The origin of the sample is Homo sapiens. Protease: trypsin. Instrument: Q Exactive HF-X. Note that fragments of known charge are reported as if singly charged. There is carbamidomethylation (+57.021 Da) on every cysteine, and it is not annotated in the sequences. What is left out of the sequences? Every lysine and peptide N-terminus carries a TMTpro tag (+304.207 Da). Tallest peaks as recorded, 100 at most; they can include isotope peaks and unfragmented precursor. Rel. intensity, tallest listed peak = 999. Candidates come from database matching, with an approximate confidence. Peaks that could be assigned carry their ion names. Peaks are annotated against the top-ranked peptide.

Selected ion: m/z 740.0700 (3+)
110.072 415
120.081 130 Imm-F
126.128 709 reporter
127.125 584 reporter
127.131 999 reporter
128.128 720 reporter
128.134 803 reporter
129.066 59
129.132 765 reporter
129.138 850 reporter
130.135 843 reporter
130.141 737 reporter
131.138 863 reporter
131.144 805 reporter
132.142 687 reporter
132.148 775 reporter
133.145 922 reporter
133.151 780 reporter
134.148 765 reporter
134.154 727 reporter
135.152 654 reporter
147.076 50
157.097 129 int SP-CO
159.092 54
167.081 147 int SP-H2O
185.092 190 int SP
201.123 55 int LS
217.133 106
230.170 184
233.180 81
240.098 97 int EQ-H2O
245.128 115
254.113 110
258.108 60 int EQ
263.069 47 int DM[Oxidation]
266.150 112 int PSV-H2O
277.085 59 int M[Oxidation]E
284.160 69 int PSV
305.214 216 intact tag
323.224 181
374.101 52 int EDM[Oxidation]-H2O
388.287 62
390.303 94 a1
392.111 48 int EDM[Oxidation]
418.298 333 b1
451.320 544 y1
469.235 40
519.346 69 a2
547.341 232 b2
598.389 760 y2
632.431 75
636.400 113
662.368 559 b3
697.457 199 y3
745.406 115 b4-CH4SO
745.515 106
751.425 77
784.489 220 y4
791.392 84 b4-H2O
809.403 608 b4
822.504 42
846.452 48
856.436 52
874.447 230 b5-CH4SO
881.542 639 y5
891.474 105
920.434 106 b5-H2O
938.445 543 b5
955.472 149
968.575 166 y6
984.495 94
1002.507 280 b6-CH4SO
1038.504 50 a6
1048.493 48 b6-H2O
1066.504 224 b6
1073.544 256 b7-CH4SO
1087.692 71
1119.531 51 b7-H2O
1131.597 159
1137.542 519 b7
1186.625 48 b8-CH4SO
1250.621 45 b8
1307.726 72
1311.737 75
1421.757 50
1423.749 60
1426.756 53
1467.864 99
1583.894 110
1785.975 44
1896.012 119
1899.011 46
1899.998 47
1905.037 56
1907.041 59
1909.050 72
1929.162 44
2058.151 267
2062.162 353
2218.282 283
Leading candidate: LEDM[Oxidation]EQALSPSVFK, probability 99%
Elemental formula: C86[13C]14H162N18[15N]4O31S
Error: +1.5 ppm
Protein: Plasma protease C1 inhibitor (SERPING1, P05155)
Residues: 367-380
Stretches of unproven order: none